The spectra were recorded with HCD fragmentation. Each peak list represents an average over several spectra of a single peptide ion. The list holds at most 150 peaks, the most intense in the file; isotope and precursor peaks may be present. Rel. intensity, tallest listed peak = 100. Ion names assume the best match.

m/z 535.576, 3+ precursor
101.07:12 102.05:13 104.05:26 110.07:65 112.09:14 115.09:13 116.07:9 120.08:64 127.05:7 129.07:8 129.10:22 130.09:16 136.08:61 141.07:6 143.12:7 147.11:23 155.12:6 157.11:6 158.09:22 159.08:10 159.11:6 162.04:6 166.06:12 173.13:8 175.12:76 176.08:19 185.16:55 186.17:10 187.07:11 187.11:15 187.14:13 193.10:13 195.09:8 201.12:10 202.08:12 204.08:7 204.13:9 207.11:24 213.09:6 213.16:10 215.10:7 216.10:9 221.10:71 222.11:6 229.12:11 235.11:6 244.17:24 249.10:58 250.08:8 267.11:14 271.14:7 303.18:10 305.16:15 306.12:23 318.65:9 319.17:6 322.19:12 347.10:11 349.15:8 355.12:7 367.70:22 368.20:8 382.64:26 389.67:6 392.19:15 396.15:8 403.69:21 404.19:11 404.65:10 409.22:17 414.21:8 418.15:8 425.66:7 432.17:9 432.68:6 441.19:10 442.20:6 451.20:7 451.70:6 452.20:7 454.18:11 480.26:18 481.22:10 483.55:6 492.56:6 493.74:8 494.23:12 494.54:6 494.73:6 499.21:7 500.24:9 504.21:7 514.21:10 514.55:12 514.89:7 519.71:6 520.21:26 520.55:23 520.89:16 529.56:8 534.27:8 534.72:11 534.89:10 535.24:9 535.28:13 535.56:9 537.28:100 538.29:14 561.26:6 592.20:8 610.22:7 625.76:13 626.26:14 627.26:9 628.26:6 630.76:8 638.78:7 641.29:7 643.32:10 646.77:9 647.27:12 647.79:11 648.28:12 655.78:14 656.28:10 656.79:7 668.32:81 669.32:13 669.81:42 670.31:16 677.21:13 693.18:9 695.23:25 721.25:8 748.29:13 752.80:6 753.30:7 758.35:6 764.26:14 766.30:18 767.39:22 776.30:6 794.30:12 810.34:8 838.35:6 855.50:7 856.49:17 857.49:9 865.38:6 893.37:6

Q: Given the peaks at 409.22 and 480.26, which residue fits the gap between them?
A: With a residue mass of 71.04, alanine (A) matches the gap of 71.04.

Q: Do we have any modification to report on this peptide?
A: Yes: a sodium ion in place of a proton on E5.

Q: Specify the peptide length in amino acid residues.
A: It has 14 residues.

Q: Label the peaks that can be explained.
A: 175.12: y1 | 322.19: y2 | 409.22: y3 | 480.26: y4 | 537.28: y5 | 668.32: y6 | 767.39: y7 | 669.81: y12 2+ | 492.56: y13 3+ | 267.11: b2 | 157.11: y1-H2O | 158.09: y1-NH3 | 305.16: y2-NH3 | 392.19: y3-NH3 | 249.10: b2-H2O | 306.12: b3-H2O | 102.05: a1 | 101.07: int. GA-CO | 129.07: int. GA | 141.07: int. AS-H2O | 159.08: int. AS | 173.13: int. TV-CO | 195.09: int. HG | 201.12: int. TV | 207.11: int. SF-CO | 216.10: int. GAS | 235.11: int. SF | 104.05: Imm-M | 110.07: Imm-H | 112.09: Imm-R-NH3 | 120.08: Imm-F | 136.08: Imm-Y | 538.29: y5 13C | 669.32: y6 13C | 670.31: y12 2+ 13C

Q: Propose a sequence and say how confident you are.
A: EHGYETVVMGASFR with a sodium ion in place of a proton (+21.982 Da) (unlocalised)
Confidence: secure, 99%